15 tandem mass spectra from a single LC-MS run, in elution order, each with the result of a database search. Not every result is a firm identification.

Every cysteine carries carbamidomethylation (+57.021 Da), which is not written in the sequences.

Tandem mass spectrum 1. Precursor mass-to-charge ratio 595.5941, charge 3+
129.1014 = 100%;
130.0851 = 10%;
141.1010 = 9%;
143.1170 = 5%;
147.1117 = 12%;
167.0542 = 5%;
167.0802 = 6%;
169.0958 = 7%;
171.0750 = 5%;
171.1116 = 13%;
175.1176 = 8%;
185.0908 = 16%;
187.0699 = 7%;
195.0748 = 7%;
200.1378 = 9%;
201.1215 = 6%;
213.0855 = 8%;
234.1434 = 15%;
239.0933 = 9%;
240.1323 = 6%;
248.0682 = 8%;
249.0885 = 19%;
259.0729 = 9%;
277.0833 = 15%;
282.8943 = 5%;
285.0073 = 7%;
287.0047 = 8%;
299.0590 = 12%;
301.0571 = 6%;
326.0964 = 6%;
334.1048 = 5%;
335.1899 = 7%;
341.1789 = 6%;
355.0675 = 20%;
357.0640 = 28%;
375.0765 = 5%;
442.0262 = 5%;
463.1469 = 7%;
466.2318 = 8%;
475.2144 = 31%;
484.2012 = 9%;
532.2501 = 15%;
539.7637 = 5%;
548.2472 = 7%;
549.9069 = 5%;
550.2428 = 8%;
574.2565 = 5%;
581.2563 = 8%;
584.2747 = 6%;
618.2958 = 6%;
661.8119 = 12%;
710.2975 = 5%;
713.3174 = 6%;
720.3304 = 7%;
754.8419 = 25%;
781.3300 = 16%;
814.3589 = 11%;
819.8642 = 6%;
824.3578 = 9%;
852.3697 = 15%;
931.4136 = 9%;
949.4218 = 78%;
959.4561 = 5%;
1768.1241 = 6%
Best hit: no confident match
Measured neutral mass: 1783.760 Da

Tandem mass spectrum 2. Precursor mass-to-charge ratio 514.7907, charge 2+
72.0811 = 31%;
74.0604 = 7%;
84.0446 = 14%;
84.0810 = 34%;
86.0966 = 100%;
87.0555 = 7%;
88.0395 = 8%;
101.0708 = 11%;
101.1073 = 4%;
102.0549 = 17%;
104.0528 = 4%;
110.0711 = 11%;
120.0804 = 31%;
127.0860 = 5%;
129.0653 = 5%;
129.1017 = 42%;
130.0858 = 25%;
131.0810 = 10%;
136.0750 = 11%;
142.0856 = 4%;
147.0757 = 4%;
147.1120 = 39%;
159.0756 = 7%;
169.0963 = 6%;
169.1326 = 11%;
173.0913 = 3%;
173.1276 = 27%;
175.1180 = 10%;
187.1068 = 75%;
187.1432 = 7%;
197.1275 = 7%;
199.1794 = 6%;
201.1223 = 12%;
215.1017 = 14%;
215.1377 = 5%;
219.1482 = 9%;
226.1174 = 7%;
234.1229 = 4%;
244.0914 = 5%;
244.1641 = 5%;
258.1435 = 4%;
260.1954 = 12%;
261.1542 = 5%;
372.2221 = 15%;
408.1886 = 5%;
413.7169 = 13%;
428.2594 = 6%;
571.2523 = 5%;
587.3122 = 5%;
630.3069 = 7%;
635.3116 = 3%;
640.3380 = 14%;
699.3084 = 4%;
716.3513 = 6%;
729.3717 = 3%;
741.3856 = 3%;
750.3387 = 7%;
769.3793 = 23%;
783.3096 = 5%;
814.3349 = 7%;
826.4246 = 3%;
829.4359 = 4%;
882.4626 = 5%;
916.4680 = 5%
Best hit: no reliable match
Measured neutral mass: 1027.567 Da

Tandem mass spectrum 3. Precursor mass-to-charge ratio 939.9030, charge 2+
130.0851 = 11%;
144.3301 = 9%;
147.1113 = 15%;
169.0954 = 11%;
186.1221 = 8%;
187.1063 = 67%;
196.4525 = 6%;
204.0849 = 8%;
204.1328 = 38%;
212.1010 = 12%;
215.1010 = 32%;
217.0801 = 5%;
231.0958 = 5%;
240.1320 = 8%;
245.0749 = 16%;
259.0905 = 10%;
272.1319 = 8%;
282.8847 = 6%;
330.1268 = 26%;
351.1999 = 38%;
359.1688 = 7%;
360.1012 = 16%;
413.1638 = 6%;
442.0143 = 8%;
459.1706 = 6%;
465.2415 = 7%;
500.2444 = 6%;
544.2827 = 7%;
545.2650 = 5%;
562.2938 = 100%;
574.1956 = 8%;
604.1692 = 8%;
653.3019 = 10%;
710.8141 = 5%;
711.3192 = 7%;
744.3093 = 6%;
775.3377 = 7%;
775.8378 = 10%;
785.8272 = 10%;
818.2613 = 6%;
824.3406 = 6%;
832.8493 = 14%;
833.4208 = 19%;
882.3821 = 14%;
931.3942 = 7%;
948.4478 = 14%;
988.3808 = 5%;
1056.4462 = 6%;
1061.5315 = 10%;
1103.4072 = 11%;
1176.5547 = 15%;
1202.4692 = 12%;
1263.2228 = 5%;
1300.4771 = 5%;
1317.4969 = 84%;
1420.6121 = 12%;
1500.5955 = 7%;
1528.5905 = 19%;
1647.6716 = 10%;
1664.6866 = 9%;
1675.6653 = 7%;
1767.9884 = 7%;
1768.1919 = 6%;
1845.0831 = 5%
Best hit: unassigned
Measured neutral mass: 1877.791 Da

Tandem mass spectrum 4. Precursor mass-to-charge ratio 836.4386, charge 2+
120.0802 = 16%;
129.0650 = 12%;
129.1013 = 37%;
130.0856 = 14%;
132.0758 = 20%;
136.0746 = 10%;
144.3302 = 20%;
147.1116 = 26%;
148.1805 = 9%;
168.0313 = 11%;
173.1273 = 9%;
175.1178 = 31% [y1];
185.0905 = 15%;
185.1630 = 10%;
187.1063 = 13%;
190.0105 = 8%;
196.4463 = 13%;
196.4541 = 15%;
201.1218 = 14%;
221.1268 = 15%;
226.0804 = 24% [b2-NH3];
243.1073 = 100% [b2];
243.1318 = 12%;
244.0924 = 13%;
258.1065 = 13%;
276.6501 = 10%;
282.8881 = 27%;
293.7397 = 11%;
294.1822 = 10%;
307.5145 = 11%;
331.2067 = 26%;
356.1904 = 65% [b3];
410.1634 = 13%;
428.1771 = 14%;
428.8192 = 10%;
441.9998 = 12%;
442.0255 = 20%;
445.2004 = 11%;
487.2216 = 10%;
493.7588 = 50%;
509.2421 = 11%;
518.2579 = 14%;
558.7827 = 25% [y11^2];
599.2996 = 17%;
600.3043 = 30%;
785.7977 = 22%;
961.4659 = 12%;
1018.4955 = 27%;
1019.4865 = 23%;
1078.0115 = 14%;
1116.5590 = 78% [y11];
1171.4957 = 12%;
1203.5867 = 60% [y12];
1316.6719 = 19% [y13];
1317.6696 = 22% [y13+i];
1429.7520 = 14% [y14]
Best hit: NQIISPPSSLTSSGQR [90%]
PTMs: none | Precursor mass error: +2.3 ppm | Source protein: Uncharacterized LOC115576412 (LOC115576412, A0A671WK44) | Protein positions: 1914-1929 | Measured neutral mass: 1670.863 Da | Stretches of unproven order: N1-Q2, P6-Q15

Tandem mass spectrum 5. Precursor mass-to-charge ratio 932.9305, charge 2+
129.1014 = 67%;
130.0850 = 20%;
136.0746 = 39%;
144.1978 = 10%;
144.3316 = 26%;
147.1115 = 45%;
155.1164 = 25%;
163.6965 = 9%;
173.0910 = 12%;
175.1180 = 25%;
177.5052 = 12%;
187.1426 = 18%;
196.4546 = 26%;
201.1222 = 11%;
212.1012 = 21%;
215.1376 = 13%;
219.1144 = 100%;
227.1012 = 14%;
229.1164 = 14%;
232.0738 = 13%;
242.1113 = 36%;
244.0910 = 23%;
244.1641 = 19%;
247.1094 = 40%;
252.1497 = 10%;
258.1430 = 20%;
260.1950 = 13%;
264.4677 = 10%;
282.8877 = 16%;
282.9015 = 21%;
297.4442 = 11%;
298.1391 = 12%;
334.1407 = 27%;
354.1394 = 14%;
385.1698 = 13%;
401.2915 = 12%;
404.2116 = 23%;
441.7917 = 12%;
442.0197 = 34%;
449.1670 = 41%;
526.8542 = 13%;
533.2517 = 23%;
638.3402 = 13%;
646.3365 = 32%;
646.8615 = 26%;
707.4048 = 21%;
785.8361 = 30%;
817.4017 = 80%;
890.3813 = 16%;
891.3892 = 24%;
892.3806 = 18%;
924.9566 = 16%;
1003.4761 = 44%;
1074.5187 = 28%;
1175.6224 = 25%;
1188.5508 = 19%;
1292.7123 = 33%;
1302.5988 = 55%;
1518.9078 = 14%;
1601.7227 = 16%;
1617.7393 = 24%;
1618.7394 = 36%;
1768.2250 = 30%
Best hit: no confident match
Measured neutral mass: 1863.846 Da

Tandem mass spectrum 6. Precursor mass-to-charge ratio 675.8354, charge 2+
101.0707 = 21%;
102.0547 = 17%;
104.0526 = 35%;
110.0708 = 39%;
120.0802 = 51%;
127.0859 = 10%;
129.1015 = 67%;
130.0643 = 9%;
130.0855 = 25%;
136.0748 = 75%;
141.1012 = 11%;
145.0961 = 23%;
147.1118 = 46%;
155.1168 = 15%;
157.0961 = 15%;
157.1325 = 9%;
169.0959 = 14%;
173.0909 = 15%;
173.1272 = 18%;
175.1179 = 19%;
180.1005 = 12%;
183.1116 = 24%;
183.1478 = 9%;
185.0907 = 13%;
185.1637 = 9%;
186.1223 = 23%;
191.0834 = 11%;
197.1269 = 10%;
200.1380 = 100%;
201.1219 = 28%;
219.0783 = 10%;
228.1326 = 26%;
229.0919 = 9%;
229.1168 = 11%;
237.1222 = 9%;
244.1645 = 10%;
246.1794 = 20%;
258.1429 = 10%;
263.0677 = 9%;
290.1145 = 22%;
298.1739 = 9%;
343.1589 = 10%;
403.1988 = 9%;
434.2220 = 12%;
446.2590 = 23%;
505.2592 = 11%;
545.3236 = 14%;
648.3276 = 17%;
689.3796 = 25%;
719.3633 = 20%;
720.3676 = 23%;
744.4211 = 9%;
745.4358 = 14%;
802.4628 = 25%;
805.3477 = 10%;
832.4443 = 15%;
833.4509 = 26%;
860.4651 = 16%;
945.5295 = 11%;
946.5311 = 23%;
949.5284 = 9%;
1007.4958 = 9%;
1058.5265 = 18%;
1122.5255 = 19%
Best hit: unknown
Measured neutral mass: 1349.656 Da

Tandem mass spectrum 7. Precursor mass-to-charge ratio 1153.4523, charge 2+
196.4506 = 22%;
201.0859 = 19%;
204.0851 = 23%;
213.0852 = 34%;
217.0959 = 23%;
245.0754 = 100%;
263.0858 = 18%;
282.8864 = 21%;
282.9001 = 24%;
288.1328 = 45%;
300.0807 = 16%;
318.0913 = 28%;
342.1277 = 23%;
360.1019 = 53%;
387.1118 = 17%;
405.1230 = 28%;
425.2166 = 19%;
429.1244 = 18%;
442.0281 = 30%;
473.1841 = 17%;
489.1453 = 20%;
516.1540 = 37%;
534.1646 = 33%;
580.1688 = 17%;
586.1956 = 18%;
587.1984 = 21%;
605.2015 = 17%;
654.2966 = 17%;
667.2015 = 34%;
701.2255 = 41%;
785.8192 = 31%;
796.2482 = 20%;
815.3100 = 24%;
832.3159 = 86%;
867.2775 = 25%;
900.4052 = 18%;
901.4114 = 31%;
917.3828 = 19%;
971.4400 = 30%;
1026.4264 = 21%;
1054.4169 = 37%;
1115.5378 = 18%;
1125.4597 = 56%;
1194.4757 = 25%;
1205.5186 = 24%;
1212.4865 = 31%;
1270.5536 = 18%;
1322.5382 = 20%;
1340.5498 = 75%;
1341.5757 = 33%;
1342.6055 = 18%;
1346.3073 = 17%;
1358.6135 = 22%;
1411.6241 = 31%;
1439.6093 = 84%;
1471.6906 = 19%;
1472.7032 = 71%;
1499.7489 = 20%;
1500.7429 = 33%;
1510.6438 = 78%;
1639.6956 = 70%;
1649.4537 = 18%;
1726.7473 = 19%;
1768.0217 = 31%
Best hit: unidentified
Measured neutral mass: 2304.890 Da

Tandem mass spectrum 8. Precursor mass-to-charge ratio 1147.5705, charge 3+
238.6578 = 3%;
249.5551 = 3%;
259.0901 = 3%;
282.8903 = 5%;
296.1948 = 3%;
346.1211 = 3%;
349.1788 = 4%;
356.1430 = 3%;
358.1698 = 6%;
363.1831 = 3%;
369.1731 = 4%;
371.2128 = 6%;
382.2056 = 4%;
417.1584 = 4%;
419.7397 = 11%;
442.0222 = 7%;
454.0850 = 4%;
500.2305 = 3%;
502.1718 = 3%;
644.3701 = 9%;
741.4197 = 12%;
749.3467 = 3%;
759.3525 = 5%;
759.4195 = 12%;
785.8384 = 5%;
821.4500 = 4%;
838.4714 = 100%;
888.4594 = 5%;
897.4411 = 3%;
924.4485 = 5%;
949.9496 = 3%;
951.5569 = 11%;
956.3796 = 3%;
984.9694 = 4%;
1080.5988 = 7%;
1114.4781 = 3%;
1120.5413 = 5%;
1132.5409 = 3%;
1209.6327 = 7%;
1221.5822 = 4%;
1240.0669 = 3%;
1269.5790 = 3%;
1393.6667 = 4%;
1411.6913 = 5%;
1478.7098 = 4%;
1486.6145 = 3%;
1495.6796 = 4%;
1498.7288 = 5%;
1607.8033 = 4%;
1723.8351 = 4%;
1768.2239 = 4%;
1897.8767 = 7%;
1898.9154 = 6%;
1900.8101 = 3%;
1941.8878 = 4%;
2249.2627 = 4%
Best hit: none found
Measured neutral mass: 3439.690 Da

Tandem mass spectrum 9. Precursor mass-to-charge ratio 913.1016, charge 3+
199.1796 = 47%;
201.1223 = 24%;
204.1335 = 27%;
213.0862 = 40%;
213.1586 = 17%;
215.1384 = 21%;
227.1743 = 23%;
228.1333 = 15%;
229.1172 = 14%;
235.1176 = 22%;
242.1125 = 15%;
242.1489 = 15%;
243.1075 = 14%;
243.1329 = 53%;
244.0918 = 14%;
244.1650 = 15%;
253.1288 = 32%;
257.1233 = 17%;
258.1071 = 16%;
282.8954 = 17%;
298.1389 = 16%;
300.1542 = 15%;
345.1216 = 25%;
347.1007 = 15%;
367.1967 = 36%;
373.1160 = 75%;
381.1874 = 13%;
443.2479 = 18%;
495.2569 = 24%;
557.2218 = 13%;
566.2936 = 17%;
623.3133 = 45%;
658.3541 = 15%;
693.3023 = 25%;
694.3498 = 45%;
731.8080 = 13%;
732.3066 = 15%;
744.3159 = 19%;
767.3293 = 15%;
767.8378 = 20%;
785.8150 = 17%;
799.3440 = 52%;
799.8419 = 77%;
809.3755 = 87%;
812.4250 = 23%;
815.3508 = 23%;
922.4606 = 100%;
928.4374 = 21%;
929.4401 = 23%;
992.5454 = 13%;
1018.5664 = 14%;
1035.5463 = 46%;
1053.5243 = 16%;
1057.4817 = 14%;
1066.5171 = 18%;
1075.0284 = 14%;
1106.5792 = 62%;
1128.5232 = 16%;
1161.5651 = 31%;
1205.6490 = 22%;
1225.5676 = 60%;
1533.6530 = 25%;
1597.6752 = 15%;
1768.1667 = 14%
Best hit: no peptide assigned
Measured neutral mass: 2736.283 Da

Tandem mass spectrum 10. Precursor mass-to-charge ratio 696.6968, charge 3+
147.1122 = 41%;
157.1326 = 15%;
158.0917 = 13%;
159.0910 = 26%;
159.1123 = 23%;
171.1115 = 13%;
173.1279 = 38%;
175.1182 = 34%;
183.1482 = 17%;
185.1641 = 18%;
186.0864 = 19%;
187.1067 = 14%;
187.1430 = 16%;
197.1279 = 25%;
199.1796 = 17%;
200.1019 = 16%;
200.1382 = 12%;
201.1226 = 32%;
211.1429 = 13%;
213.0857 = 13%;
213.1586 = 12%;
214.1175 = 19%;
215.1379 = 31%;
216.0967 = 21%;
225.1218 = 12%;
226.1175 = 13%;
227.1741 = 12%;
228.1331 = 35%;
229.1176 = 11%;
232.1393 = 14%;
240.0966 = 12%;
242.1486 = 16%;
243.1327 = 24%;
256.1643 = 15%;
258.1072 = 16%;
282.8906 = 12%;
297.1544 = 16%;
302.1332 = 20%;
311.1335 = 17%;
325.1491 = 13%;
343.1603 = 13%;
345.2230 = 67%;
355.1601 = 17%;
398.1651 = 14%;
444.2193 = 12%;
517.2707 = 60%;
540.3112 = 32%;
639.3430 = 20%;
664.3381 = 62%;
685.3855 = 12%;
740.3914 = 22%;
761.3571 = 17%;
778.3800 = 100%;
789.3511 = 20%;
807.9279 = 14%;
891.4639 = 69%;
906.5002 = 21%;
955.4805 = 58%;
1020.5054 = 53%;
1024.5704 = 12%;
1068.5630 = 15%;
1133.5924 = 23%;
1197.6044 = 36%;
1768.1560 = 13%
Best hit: unassigned
Measured neutral mass: 2087.069 Da

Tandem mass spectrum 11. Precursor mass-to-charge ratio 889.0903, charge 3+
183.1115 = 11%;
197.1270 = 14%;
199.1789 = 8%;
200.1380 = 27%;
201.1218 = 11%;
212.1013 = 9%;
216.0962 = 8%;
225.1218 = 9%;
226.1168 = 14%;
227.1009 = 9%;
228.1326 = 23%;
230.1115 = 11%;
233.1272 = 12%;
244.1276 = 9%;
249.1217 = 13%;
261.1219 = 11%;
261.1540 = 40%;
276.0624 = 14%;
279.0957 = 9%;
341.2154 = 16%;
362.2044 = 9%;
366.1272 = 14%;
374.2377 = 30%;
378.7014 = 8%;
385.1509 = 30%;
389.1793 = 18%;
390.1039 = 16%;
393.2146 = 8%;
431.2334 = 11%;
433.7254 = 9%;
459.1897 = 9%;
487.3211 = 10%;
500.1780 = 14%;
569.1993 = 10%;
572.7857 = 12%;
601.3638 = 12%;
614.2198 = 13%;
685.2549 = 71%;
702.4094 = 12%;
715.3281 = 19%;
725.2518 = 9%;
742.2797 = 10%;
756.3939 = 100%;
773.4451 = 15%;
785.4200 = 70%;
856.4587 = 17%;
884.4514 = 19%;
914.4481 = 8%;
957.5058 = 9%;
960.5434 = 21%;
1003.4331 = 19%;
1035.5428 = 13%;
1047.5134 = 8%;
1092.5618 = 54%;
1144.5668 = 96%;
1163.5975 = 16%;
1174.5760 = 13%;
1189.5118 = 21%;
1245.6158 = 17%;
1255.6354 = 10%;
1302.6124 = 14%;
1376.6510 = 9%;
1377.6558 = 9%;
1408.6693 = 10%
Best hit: no peptide assigned
Measured neutral mass: 2664.249 Da

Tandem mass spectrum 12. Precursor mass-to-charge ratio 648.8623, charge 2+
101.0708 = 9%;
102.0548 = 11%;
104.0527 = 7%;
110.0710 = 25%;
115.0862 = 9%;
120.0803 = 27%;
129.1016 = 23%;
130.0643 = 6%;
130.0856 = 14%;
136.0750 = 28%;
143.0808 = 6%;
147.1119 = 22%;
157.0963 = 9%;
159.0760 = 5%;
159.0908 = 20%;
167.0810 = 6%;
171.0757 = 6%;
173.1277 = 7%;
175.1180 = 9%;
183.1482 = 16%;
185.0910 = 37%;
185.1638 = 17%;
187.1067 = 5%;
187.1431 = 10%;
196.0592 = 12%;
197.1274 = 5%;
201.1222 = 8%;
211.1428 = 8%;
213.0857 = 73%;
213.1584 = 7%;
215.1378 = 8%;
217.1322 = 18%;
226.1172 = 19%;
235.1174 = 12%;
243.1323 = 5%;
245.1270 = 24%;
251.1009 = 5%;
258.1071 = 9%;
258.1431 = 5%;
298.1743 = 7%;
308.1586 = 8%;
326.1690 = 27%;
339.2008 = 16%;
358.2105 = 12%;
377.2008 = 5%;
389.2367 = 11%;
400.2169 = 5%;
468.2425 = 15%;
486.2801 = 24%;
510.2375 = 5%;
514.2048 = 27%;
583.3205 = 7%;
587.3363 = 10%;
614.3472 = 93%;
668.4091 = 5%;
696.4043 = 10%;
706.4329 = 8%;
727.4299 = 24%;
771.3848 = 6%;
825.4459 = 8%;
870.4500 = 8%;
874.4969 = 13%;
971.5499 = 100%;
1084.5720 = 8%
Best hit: no confident match
Measured neutral mass: 1295.710 Da

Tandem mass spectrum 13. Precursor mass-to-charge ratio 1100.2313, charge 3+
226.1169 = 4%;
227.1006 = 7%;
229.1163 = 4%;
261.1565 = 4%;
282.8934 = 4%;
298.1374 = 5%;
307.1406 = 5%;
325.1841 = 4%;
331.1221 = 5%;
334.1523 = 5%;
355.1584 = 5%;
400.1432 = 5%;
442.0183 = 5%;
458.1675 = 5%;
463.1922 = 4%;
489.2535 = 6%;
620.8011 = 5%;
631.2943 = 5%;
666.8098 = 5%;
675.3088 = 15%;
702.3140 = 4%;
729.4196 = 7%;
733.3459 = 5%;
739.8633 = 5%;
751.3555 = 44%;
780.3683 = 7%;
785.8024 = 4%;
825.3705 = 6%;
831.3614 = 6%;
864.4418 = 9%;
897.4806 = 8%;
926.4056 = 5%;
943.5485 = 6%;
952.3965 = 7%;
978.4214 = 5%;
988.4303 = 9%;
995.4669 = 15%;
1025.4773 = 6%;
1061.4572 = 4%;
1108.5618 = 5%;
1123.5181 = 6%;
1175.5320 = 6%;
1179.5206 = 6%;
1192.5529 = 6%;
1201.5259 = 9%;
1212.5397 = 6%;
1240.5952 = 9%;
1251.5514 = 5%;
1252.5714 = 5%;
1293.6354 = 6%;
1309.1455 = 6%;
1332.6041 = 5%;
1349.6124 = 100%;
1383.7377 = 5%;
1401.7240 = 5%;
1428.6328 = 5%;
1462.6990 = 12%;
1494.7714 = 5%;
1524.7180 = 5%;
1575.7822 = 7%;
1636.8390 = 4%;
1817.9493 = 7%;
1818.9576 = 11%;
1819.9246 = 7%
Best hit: unassigned
Measured neutral mass: 3297.672 Da

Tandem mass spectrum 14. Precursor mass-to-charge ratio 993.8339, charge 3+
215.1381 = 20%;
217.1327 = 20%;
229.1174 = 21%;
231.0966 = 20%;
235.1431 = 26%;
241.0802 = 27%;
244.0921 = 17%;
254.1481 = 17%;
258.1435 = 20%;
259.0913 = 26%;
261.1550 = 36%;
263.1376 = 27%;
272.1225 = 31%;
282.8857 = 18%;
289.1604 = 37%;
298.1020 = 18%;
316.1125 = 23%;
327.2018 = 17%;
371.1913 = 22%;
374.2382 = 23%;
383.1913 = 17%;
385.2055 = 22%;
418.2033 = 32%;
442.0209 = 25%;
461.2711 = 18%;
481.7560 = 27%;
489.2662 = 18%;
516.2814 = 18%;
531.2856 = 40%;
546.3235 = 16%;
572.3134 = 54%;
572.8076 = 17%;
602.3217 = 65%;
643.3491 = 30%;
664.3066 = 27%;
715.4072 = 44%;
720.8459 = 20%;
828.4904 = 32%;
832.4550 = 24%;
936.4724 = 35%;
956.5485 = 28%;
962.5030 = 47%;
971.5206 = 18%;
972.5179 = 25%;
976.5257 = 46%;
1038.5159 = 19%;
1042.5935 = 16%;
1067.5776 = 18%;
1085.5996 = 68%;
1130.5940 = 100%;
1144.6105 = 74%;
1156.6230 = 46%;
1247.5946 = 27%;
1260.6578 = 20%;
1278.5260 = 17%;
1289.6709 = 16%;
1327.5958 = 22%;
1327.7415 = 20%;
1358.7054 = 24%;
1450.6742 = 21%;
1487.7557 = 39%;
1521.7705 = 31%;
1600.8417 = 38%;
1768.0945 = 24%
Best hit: no reliable match
Measured neutral mass: 2978.480 Da
Some peaks fit a peptide that may have been co-isolated: DGVILCELINTLAPNSVR [z=2] - 272.1225 = b3 | 385.2055 = b4 | 572.3134 = y5 | 643.3491 = y6 | 971.5206 = y9

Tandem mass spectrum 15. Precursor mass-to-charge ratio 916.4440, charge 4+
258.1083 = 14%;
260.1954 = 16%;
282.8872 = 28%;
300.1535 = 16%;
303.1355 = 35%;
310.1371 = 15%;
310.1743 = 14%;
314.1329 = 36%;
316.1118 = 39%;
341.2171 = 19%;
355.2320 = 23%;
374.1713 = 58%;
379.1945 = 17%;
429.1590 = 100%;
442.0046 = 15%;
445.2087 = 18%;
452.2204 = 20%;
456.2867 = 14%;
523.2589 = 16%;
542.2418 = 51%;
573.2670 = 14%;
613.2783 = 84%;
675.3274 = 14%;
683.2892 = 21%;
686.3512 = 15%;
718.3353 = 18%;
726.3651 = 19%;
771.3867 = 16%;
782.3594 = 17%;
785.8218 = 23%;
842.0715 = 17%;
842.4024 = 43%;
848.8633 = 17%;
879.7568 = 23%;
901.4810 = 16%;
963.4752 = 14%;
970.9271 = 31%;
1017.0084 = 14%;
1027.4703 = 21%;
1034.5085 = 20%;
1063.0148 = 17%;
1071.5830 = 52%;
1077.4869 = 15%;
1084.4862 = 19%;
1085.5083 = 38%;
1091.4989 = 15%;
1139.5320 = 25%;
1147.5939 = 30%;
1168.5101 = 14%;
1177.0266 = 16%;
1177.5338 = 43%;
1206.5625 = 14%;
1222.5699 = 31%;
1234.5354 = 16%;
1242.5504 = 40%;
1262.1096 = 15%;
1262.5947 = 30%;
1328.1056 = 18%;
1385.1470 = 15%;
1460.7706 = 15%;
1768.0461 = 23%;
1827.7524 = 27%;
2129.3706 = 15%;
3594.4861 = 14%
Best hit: unassigned
Measured neutral mass: 3661.747 Da

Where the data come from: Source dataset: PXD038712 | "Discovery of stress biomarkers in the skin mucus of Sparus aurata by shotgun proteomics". The biological source of the sample is Sparus aurata. Experimental condition: material: skin mucus; treatment: repeated net-handling. Peptides were produced with trypsin as the protease. MS used: Q Exactive.